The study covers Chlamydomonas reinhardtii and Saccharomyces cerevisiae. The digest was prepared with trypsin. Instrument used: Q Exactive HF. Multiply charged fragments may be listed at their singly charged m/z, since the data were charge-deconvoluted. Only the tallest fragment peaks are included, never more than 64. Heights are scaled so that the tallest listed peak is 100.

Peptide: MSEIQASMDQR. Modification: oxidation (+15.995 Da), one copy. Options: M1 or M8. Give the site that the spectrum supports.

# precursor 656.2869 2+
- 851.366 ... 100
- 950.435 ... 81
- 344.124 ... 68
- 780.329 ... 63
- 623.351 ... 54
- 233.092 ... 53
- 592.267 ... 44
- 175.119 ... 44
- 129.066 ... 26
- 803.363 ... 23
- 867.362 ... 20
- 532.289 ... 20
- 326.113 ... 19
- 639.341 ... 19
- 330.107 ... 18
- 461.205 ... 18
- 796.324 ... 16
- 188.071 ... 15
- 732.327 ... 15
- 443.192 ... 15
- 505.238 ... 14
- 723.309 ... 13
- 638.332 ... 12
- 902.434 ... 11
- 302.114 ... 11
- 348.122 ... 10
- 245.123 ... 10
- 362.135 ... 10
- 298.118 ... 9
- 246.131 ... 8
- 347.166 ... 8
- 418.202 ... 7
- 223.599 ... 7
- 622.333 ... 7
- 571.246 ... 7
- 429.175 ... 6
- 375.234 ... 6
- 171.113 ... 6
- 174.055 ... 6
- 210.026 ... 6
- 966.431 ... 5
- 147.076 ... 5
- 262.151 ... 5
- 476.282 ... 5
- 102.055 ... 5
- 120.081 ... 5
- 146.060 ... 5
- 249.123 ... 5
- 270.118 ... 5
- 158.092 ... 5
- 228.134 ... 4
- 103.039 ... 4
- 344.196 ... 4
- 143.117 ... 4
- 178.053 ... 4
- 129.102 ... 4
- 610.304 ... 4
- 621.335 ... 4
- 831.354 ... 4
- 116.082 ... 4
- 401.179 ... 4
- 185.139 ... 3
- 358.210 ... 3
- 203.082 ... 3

With the modification at M8, the peptide reads MSEIQASM(ox)DQR. Compatible with b4 at 461.205, y6 at 723.309 and y7 at 851.366: M8. Not compatible: M1.

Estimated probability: 0.95
Matched peaks:
- Imm-E, 102.055
- y1-NH3, 158.092
- y1, 175.119
- b3-H2O, 330.107
- b3, 348.122
- y3-NH3, 401.179
- y3, 418.202
- b4-H2O, 443.192
- b4, 461.205
- b5-H2O, 571.246
- y6, 723.309
- y7, 851.366